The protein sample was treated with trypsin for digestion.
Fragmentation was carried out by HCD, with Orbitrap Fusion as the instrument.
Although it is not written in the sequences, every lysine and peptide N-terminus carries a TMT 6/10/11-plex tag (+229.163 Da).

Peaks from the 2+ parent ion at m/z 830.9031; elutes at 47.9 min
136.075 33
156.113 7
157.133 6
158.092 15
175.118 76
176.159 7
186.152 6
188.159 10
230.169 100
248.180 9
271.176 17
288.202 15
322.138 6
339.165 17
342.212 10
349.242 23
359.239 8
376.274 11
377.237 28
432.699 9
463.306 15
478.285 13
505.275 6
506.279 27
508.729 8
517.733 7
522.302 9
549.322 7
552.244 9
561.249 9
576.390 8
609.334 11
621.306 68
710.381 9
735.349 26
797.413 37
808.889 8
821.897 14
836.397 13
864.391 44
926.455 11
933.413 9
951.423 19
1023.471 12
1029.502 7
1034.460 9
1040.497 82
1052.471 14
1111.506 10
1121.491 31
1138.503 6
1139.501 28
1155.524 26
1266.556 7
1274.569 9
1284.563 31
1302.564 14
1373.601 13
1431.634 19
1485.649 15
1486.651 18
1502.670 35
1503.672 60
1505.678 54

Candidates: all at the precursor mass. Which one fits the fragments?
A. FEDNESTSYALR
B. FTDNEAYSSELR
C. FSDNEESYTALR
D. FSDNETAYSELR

A

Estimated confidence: near certain, 99%
Peak assignments: 230.169 -> cleaved tag | 1040.497 -> y9 | 175.118 -> y1 | 621.306 -> b3 | 864.391 -> b5 | 797.413 -> y7 | 136.075 -> imm(Y) | 1284.563 -> y11 | 1121.491 -> b8-H2O | 1139.501 -> b8 | 377.237 -> b1 | 506.279 -> b2 | 735.349 -> b4 | 1155.524 -> y10 | 349.242 -> a1 | 951.423 -> b6 | 271.176 -> y2-NH3 | 158.092 -> y1-NH3 | 288.202 -> y2 | 821.897 -> parent-H2O++ | 1302.564 -> b9 | 1052.471 -> b7 | 1373.601 -> b10 | 478.285 -> a2 | 836.397 -> a5 | 1023.471 -> y9-NH3 | 926.455 -> y8 | 609.334 -> y5 | 1111.506 -> a8 | 342.212 -> y3-NH3 | 933.413 -> b6-H2O | 1034.460 -> b7-H2O | 522.302 -> y4 | 1274.569 -> a9 | 710.381 -> y6 | 359.239 -> y3 | 1266.556 -> y11-H2O | 505.275 -> y4-NH3 | 1138.503 -> y10-NH3 | 322.138 -> int(SYA)